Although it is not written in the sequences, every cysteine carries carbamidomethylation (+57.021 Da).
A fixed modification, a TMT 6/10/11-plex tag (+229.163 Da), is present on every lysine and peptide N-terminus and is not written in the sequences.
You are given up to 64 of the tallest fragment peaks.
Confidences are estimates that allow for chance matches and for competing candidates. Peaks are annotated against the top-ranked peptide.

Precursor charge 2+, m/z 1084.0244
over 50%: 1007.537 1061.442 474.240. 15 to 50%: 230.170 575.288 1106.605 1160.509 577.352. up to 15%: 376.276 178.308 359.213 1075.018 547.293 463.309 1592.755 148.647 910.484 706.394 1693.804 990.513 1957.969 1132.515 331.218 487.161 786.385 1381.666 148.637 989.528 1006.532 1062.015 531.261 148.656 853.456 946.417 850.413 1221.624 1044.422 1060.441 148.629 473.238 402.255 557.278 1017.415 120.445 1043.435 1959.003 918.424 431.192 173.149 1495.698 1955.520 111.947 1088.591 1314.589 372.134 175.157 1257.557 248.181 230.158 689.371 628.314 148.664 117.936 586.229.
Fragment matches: 376.276 y(1) +K, 463.309 y(2) +S, 577.352 y(3) +N, 706.394 y(4) +E, 853.456 y(5) +F, 910.484 y(6) +G, 1007.537 y(7) +P, 1106.605 y(8) +V, 1221.624 y(9) +D, 1381.666 y(10) +C, 1495.698 y(11) +N, 1592.755 y(12) +P, 1693.804 y(13) +T, 359.213 b(1) +E, 474.240 b(2) +D, 575.288 b(3) +T, 786.385 b(5) +PN, 946.417 b(6) +C, 1061.442 b(7) +D, 1160.509 b(8) +V, 1257.557 b(9) +P, 1314.589 b(10) +G, 689.371 y(4)-NH3, 989.528 y(7)-H2O, 990.513 y(7)-NH3, 1088.591 y(8)-H2O, 557.278 b(3)-H2O, 1043.435 b(7)-H2O, 1044.422 b(7)-NH3, 331.218 a(1), 547.293 a(3), 918.424 a(6), 1132.515 a(8), 1075.018 parent-H2O(2+), 372.134 internal PNC, 431.192 internal PGFE, 487.161 internal PNCD, 586.229 internal PNCDV, 230.170 cleaved tag
Shortlist:
- EDTPNCDVPGFENSK	confident, 99%
PTMs: only the fixed ones
Molecular formula: C86[13C]8H145N21[15N]2O33S
Matched intensity: 84%
Measured neutral mass: 2166.034 Da
Residues whose order the peaks leave open: none

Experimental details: In terms of species, the sample is from Arabidopsis thaliana. Conditions of this sample: strain: Col-4; material: seedlings; genotype: wild type; medium: half-strength Murashige and Skoog, 1% sucrose, agar; fraction: 5. Proteins were subjected to digestion with trypsin. MS2 spectra: HCD, acquired on Orbitrap Fusion Lumos.